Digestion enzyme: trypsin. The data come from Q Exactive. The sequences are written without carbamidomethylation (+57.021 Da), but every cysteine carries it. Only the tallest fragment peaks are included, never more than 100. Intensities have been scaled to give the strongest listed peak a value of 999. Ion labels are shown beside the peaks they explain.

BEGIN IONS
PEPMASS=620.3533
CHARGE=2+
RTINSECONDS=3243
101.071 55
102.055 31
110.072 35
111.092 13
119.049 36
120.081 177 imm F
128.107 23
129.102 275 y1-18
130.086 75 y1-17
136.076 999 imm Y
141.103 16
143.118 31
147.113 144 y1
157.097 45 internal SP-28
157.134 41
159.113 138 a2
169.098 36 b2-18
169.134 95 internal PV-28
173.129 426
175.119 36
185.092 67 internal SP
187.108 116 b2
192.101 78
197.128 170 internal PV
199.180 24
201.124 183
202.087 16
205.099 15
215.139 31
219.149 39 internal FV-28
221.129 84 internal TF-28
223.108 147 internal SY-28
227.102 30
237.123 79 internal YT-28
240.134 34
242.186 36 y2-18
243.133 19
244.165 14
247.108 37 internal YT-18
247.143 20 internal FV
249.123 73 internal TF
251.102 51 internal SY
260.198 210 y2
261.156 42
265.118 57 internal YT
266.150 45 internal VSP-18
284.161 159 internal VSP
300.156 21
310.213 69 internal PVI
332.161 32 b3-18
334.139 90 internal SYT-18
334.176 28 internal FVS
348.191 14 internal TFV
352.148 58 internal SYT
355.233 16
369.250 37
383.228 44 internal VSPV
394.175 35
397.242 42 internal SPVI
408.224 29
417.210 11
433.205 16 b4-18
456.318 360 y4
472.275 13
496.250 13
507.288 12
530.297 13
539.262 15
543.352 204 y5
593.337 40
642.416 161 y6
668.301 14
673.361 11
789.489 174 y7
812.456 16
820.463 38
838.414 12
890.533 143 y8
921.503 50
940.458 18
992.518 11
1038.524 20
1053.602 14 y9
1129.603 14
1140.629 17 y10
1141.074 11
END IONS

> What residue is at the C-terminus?
Lysine, i.e. K.

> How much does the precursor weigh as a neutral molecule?
Taking the proton mass 1.00728 off the m/z and then multiplying by 2 gives 1238.692 Da.

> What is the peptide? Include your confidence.
VSYTFVSPVIK
Probability correct: 99%
Other possibilities: nothing close
Another precursor seems to contribute: TVVTGIEMFNK [z=2] - 201.124 = b2, 261.156 = y2, 408.224 = y3, 539.262 = y4, 838.414 = y7, 1038.524 = y9